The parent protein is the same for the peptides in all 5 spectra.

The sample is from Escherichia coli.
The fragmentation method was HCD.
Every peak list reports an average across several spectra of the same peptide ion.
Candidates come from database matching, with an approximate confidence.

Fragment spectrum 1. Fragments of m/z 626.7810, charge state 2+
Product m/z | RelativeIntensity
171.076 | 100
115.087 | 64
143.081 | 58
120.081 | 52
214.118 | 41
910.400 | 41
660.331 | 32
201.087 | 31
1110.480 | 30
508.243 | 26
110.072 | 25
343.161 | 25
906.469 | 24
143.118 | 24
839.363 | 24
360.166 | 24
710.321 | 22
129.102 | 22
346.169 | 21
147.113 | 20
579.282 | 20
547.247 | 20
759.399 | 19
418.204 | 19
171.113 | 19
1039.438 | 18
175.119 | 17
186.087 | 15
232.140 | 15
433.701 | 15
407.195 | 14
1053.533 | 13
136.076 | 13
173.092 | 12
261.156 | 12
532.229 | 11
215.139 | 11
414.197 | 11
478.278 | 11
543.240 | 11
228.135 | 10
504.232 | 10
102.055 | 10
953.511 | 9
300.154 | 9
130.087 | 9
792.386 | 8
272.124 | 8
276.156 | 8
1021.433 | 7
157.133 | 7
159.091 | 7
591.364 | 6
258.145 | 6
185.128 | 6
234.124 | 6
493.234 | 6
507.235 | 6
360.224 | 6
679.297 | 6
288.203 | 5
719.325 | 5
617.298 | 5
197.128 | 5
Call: [+43.0058]-VAEAEMATMEK
Chance of being right: 0.99
Identified fragments: 147.113 [y(1)], 276.156 [y(2)], 407.195 [y(3)], 508.243 [y(4)], 579.282 [y(5)], 710.321 [y(6)], 839.363 [y(7)], 910.400 [y(8)], 1039.438 [y(9)], 1110.480 [y(10)], 143.081 [b(1)], 214.118 [b(2)], 343.161 [b(3)], 414.197 [b(4)], 543.240 [b(5)], 129.102 [y(1)-H2O], 130.087 [y(1)-NH3], 258.145 [y(2)-H2O], 1021.433 [y(9)-H2O], 115.087 [a(1)], 173.092 [internal-AT], 201.087 [internal-AE], 272.124 [internal-AEA], 102.055 [E immonium]

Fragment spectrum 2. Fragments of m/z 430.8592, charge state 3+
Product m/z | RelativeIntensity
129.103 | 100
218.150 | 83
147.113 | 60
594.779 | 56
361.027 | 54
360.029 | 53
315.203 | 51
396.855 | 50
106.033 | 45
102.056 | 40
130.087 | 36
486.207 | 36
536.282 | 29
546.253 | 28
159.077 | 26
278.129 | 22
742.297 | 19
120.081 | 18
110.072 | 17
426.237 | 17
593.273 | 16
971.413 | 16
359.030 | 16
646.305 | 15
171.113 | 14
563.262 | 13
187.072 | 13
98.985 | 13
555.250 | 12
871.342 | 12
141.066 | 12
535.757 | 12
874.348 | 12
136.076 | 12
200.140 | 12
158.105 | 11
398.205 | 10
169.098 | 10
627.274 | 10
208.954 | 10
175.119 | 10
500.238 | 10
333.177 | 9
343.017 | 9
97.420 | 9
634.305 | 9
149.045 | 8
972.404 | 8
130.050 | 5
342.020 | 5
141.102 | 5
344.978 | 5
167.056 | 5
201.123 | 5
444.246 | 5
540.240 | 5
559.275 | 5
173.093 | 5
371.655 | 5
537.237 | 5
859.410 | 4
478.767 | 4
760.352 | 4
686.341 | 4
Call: DAGM[+57.0215]VNSDEPAK
Chance of being right: 0.90
Close rivals: [+57.0215]-DAGMVNSDEPAK (0.05)
Identified fragments for the first candidate: 147.113 [y(1)], 218.150 [y(2)], 315.203 [y(3)], 158.105 [y(3)²⁺], 444.246 [y(4)], 559.275 [y(5)], 646.305 [y(6)], 760.352 [y(7)], 859.410 [y(8)], 187.072 [b(2)], 129.103 [y(1)-H2O], 130.087 [y(1)-NH3], 200.140 [y(2)-H2O], 201.123 [y(2)-NH3], 426.237 [y(4)-H2O], 159.077 [a(2)], 102.056 [E immonium]

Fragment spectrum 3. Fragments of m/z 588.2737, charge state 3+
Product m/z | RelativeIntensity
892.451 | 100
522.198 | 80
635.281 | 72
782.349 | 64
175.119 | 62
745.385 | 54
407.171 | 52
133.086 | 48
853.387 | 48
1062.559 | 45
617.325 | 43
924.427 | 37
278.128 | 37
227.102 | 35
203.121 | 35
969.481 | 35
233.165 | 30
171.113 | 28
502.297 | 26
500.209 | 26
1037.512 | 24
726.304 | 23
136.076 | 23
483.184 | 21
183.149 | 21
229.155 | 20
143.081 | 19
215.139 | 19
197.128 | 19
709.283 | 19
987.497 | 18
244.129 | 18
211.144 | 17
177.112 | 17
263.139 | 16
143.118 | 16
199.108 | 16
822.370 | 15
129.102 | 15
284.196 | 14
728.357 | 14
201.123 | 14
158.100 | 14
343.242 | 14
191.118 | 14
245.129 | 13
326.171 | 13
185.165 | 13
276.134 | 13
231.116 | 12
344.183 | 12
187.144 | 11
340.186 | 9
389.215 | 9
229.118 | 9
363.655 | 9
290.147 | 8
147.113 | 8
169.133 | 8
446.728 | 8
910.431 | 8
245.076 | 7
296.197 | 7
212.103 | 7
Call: AAENNPELAAFIDECR
Chance of being right: 0.99
Identified fragments: 175.119 [y(1)], 278.128 [y(2)], 407.171 [y(3)], 522.198 [y(4)], 635.281 [y(5)], 782.349 [y(6)], 853.387 [y(7)], 924.427 [y(8)], 1037.512 [y(9)], 143.081 [b(2)], 500.209 [b(5)], 726.304 [b(7)], 910.431 [b(9)], 483.184 [b(5)-NH3], 709.283 [b(7)-NH3], 822.370 [b(8)-NH3], 244.129 [a(3)], 199.108 [internal-PE-CO], 201.123 [internal-ID-CO], 212.103 [internal-NP], 227.102 [internal-PE], 229.118 [internal-ID], 245.076 [internal-DE], 290.147 [internal-AAF], 340.186 [internal-PEL]

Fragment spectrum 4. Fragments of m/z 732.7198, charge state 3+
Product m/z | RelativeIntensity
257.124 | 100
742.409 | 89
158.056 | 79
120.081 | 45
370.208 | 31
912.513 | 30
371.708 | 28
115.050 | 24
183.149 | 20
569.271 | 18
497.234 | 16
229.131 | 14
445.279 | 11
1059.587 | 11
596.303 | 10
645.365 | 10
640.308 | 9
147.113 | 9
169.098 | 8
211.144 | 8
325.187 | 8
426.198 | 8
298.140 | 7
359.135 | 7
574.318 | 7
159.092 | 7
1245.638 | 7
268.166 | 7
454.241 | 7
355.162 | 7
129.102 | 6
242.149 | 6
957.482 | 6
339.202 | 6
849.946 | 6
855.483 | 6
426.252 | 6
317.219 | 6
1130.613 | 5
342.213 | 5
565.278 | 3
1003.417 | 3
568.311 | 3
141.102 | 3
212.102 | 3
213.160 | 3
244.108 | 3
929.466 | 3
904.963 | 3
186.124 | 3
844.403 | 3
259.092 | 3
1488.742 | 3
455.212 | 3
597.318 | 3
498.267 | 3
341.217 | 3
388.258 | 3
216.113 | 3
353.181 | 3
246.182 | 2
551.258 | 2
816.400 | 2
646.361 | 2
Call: [+43.0058]-NVLQPIGWDAFGLPAEGAAVK
Chance of being right: 0.99
Identified fragments: 147.113 [y(1)], 246.182 [y(2)], 317.219 [y(3)], 388.258 [y(4)], 445.279 [y(5)], 574.318 [y(6)], 645.365 [y(7)], 742.409 [y(8)], 371.708 [y(8)²⁺], 855.483 [y(9)], 912.513 [y(10)], 1059.587 [y(11)], 1130.613 [y(12)], 1245.638 [y(13)], 1488.742 [y(15)], 849.946 [y(17)²⁺], 158.056 [b(1)], 257.124 [b(2)], 370.208 [b(3)], 498.267 [b(4)], 129.102 [y(1)-H2O], 904.963 [y(18)-H2O²⁺], 353.181 [b(3)-NH3], 229.131 [a(2)], 342.213 [a(3)], 141.102 [internal-PA-CO], 169.098 [internal-PA], 183.149 [internal-PI-CO], 211.144 [internal-PI], 213.160 [internal-VL], 216.113 [internal-GW-CO], 242.149 [internal-LQ], 244.108 [internal-GW], 268.166 [internal-PIG], 298.140 [internal-PAE], 339.202 [internal-LQP], 341.217 [internal-VLQ], 355.162 [internal-PAEG], 359.135 [internal-GWD], 426.198 [internal-PAEGA], 454.241 [internal-PIGW], 497.234 [internal-PAEGAA], 569.271 [internal-PIGWD], 640.308 [internal-PIGWDA], 120.081 [F immonium], 159.092 [W immonium], 646.361 [y(7) 13C]

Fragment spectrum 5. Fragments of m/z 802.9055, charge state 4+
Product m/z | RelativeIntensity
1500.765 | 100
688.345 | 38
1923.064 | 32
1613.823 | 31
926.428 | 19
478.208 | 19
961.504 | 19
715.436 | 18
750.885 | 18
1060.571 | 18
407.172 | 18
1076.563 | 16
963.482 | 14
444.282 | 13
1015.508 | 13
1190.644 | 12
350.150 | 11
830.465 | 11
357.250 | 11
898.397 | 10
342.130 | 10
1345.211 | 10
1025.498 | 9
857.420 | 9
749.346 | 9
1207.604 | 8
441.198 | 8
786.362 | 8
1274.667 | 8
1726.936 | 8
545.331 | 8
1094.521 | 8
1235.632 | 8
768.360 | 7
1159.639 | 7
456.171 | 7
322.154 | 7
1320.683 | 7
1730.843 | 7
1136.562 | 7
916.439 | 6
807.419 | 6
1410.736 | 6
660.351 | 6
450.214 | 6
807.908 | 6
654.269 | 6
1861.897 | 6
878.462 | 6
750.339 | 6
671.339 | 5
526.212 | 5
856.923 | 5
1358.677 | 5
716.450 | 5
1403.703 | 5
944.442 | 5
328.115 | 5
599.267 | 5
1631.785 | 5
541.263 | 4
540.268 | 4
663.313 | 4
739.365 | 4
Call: DGTVM[+15.9949]PTPDDQLPVILPEDVVMDGITSPIK
Chance of being right: 0.95
Identified fragments: 357.250 [y(3)], 444.282 [y(4)], 545.331 [y(5)], 715.436 [y(7)], 830.465 [y(8)], 961.504 [y(9)], 1060.571 [y(10)], 1159.639 [y(11)], 1274.667 [y(12)], 1403.703 [y(13)], 1500.765 [y(14)], 750.885 [y(14)²⁺], 807.419 [y(15)²⁺], 1726.936 [y(16)], 1923.064 [y(18)], 1345.211 [y(25)²⁺], 328.115 [internal-PDD], 342.130 [internal-PED], 441.198 [internal-PEDV], 456.171 [internal-PDDQ], 526.212 [internal-PTPDD], 540.268 [internal-PEDVV], 654.269 [internal-PTPDDQ], 716.450 [y(7) 13C], 807.908 [y(15)²⁺ 13C]

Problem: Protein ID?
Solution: Leucine--tRNA ligase (leuS, P07813).

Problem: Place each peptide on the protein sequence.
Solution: NVLQPIGWDAFGLPAEGAAVK (72-92), AAENNPELAAFIDECR (271-286), VAEAEMATMEK (290-300), DGTVMPTPDDQLPVILPEDVVMDGITSPIK (439-468), DAGMVNSDEPAK (550-561).

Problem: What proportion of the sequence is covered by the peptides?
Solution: 90 of its 860 residues (10%).